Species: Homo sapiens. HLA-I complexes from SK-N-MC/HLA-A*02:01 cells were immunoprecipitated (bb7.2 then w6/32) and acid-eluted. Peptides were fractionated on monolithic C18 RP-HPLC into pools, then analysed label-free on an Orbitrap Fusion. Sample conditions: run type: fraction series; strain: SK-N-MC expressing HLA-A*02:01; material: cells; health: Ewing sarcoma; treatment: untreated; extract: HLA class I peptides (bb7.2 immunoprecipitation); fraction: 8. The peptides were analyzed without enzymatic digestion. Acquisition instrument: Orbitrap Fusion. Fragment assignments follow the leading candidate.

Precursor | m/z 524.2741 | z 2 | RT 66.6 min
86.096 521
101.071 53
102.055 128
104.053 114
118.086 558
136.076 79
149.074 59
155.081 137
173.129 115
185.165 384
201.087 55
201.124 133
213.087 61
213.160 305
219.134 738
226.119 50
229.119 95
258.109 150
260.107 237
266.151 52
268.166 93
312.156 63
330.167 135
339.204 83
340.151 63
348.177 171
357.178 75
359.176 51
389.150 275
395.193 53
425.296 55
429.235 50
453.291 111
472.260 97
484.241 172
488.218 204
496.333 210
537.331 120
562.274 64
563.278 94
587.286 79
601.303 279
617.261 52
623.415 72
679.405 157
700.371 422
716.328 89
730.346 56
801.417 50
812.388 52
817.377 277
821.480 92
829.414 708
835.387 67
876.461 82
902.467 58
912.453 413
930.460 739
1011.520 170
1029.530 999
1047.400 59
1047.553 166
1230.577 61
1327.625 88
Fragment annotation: {"118.086": "y1 +V", "219.134": "y2 +T", "348.177": "y3 +E", "835.387": "y7", "213.160": "b2 +IV", "472.260": "b4 +MQ", "601.303": "b5 +E", "700.371": "b6 +V", "829.414": "b7 +E", "930.460": "b8 +T", "201.124": "y2-H2O", "330.167": "y3-H2O", "429.235": "y4-H2O", "817.377": "y7-H2O", "812.388": "b7-NH3", "912.453": "b8-H2O", "185.165": "a2", "801.417": "a7", "902.467": "a8", "229.119": "internal EV", "258.109": "internal QE", "260.107": "internal MQ", "357.178": "internal QEV", "359.176": "internal VMQ", "389.150": "internal MQE", "488.218": "internal VMQE", "86.096": "L/I immonium", "101.071": "Q immonium", "102.055": "E immonium", "104.053": "M immonium"}
Call: IVMQEVETV
Assignment confidence: almost certain
Modifications: none
Calculated mass: 1046.5318 Da
Intensity explained: 65%
Protein: Cytoplasmic dynein 1 heavy chain 1 (DYNC1H1, Q14204)
Residues: 3789-3797
Precursor neutral mass: 1046.534 Da
Order not fixed by the main ion series: I1-V2, M3-Q4